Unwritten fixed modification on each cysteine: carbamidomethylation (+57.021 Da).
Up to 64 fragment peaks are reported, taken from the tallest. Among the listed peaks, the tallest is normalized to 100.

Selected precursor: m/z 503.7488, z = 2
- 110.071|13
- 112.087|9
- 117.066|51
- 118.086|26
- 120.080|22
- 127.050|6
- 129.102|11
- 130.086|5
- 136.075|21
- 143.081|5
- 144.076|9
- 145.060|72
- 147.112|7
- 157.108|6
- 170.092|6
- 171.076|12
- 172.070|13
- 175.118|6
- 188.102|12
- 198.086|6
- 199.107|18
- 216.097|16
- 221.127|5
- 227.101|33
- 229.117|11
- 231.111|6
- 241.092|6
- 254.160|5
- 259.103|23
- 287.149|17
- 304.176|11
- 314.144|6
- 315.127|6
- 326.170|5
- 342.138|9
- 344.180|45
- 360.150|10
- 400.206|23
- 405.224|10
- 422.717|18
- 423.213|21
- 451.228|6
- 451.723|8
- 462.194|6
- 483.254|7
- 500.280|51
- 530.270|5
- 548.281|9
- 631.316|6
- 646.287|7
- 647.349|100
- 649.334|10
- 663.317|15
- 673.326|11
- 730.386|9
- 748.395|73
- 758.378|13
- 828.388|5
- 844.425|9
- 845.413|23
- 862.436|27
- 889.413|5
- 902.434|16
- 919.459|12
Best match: SGNTFRPEV
Match probability: 99%
Modified residues: none
Theoretical neutral mass: 1005.4880 Da
Matched intensity: 80%
Cleavages seen: 7 of 8
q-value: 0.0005
Residues the ladder does not order: P7-E8
Fragment matches: 647.349 y5 | 748.395 y6 | 145.060 b2 | 117.066 a2 | 500.280 y4 | 344.180 y3 | 227.101 PE internal | 862.436 y7 | 118.086 y1 | 845.413 y7-17 | 259.103 b3 | 120.080 imm. F | 423.213 y7-17^2 | 422.717 y7-18^2 | 199.107 PE-28 internal | 902.434 y8-17 | 216.097 NT internal | 663.317 b6 | 172.070 GN internal | 188.102 NT-28 internal | 919.459 y8 | 229.117 y2-18 | 304.176 FR internal | 360.150 b4 | 405.224 TFR internal | 144.076 GN-28 internal | 730.386 y6-18 | 112.087 imm. R-17 | 342.138 b4-18 | 844.425 y7-18 | 451.723 y8-17^2 | 483.254 y4-17 | 646.287 b6-17 | 241.092 b3-18 | 451.228 y8-18^2 | 127.050 b2-18 | 231.111 a3 | 198.086 NT-18 internal | 254.160 RP internal | 889.413 b8 | 326.170 y3-18 | 530.270 FRPE internal

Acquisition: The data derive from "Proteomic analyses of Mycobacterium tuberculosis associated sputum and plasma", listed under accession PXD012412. The study covers Mycobacterium tuberculosis and Homo sapiens. Experimental condition: extract: FASP tryptic digest. The digestion used trypsin. Peptides were fragmented with HCD and the spectra were recorded on Q Exactive.